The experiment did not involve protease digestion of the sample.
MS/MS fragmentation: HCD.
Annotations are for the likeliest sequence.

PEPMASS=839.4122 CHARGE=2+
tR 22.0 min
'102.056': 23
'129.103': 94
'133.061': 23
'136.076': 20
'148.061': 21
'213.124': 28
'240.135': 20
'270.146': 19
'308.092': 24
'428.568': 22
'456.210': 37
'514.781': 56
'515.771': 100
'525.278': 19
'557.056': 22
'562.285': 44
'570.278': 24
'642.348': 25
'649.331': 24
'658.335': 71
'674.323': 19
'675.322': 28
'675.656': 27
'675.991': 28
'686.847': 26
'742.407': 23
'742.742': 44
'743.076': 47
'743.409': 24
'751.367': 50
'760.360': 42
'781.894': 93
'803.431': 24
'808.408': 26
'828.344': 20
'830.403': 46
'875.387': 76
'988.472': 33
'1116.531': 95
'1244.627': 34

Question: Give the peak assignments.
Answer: y6 at 562.285, y8 +LQ at 803.431, y15++ at 781.894, b7 at 760.360, b8 +D at 875.387, b9 +L at 988.472, b10 +Q at 1116.531, b11 +K at 1244.627, b12++ +A at 658.335, b13++ +G at 686.847, b14++ +E at 751.367, y1-H2O at 102.056, b12-H2O++ at 649.331, precursor-H2O++ at 830.403

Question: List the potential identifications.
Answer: DTRNTTADLQKAGEGT
P(correct): 0.99

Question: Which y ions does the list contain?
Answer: y6, y8 and y15.

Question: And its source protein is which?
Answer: Hepatoma-derived growth factor-related protein 3 (Hdgfl3, Q9JMG7), residues 187 to 202.

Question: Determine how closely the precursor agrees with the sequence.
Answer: The calculated m/z comes out at 839.4056, for an error of +7.9 ppm.